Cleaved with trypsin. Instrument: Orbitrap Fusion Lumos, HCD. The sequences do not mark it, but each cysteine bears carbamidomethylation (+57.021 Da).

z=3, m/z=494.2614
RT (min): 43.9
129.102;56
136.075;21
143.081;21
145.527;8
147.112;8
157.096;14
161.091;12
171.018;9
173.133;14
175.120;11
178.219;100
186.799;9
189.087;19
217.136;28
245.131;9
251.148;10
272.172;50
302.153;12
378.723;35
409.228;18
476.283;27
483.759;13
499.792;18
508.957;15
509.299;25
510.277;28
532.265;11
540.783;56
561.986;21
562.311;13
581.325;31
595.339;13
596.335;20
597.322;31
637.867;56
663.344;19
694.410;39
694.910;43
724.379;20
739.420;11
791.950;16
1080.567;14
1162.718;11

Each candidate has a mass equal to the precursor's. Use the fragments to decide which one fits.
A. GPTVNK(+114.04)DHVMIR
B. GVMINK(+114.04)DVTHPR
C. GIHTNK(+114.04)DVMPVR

Option B.

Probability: 99%
Peaks accounted for:
mz,ion
175.120,y1
272.172,y2
409.228,y3
510.277,y4
724.379,y6
483.759,y7 2+
1080.567,y8
540.783,y8 2+
597.322,y9 2+
157.096,b2
532.265,y8-NH3 2+
129.102,a2